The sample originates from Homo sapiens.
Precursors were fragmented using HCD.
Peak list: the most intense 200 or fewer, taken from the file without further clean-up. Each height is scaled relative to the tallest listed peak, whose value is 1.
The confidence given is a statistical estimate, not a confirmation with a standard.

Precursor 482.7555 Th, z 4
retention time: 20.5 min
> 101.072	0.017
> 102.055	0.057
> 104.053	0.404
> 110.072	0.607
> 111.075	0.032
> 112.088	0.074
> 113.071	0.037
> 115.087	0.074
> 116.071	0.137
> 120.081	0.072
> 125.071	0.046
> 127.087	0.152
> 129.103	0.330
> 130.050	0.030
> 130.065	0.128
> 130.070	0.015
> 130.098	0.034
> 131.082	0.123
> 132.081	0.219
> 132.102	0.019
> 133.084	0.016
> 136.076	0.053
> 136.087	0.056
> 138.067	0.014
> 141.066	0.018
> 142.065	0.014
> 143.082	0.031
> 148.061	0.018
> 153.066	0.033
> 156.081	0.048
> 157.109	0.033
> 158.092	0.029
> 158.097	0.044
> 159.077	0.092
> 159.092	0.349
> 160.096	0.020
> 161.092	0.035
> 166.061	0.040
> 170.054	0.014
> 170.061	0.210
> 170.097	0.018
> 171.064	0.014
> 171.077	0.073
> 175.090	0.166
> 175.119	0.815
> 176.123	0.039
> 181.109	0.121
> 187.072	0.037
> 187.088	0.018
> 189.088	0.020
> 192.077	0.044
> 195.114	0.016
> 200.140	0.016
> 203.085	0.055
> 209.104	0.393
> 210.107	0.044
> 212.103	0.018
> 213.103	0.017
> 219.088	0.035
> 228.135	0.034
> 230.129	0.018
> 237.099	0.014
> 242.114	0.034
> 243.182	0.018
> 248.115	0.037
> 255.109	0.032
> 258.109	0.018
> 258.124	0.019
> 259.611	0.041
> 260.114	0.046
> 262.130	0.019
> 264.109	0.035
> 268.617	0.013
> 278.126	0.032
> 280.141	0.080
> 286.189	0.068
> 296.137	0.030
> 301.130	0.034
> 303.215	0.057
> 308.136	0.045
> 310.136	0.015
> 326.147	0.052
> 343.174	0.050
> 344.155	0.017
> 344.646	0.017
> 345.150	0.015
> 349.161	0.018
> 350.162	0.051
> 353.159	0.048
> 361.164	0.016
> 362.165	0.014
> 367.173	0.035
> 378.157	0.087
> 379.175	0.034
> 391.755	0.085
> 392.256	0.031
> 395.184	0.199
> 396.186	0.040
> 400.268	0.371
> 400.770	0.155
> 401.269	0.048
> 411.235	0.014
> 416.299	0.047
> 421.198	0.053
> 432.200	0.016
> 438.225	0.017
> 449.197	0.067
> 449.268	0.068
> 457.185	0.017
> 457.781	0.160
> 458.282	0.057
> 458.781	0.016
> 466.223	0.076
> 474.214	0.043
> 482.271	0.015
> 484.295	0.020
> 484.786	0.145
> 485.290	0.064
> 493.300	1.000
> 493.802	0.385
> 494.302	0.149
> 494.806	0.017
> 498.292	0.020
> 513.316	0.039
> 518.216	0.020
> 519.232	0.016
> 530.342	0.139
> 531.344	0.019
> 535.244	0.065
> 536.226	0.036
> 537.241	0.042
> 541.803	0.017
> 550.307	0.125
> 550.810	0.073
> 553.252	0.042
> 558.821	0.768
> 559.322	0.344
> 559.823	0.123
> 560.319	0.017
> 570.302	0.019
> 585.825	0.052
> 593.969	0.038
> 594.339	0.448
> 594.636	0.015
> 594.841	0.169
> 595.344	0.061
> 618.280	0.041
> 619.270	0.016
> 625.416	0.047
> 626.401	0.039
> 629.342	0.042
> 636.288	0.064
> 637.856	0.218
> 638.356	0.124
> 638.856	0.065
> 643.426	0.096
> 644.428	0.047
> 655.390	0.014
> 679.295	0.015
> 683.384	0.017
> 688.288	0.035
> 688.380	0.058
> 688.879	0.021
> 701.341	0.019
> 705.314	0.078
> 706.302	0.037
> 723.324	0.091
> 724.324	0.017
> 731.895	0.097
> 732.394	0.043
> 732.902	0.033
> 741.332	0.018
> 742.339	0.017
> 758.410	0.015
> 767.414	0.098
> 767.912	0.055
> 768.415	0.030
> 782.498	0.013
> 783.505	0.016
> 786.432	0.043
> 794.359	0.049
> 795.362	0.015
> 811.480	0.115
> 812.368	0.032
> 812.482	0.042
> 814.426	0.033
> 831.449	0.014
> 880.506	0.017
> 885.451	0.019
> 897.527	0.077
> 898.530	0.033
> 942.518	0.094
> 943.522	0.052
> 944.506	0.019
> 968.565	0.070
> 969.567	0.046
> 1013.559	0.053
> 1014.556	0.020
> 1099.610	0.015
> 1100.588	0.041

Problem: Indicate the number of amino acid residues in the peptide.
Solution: It has 17 residues.

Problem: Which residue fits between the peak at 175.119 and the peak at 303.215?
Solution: Measured gap 128.096 versus residue mass 128.095: a match to lysine (K).

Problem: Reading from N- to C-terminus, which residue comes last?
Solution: It is arginine (R).

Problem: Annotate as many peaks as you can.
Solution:
y1: 175.12
y2: 303.22
y3: 416.30
y4: 530.34
y5: 643.43
y6²⁺: 400.27
y7²⁺: 457.78
y8²⁺: 493.30
y9²⁺: 558.82
y10²⁺: 594.34
y11²⁺: 637.86
y12²⁺: 688.38
y13²⁺: 731.90
y14²⁺: 767.41
b2: 258.12
b3: 395.18
b4: 466.22
b5: 553.25
b7: 741.33
b8: 812.37
y1-H2O: 157.11
y1-NH3: 158.09
y2-NH3: 286.19
y3-NH3²⁺: 200.14
y4-NH3: 513.32
y5-NH3: 626.40
y6-NH3: 782.50
y6-NH3²⁺: 391.76
y7-NH3: 897.53
y7-NH3²⁺: 449.27
y8-NH3: 968.57
y8-NH3²⁺: 484.79
y9-NH3: 1099.61
y9-NH3²⁺: 550.31
y10-NH3²⁺: 585.83
y11-NH3²⁺: 629.34
y14-H2O²⁺: 758.41
b3-H2O²⁺: 189.09
b5-H2O: 535.24
b6-H2O: 636.29
b7-H2O: 723.32
b8-H2O: 794.36
a2: 230.13
a4: 438.23
int AS-CO: 131.08
int AS-H2O: 141.07
int AS: 159.08
int AM-CO: 175.09
int AH-CO: 181.11
int AD: 187.07
int AM: 203.09
int AH: 209.10
int IN: 228.14
int HAS-H2O: 278.13
int AHA: 280.14
int HAS: 296.14
int ADR: 343.17
int AHAS: 367.17
int MADR: 474.21
imm(M): 104.05
imm(H): 110.07
imm(R-NH3): 112.09
imm(W): 159.09
imm(H)+i: 111.08
imm(W)+i: 160.10
y1+i: 176.12
int AH+i: 210.11
y6-NH3²⁺+i: 392.26
b3+i: 396.19
y6²⁺+i: 400.77
y6²⁺+2i: 401.27
y7²⁺+i: 458.28
y7²⁺+2i: 458.78
y8-NH3²⁺+i: 485.29
y8²⁺+i: 493.80
y8²⁺+2i: 494.30
y8²⁺+3i: 494.81
y4+i: 531.34
y9-NH3²⁺+i: 550.81
y9²⁺+i: 559.32
y9²⁺+2i: 559.82
y10²⁺+i: 594.84
y10²⁺+2i: 595.34
y11²⁺+i: 638.36
y11²⁺+2i: 638.86
y5+i: 644.43
y12²⁺+i: 688.88
b7-H2O+i: 724.32
y13²⁺+i: 732.39
y13²⁺+2i: 732.90
b7+i: 742.34
y14²⁺+i: 767.91
y14²⁺+2i: 768.42
b8-H2O+i: 795.36
y7-NH3+i: 898.53
y8-NH3+i: 969.57

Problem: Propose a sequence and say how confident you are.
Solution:
  WAHASTSAMADRINIKR	very high

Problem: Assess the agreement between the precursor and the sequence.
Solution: With a calculated m/z of 482.7534, the error comes to +4.3 ppm.

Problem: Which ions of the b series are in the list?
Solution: b2, b3, b4, b5, b7 and b8.

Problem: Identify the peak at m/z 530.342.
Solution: That peak, m/z 530.342, is y4: the last 4 residues (NIKR), charge 1+.

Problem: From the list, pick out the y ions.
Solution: y1, y2, y3, y4, y5, y6, y7, y8, y9, y10, y11, y12, y13 and y14.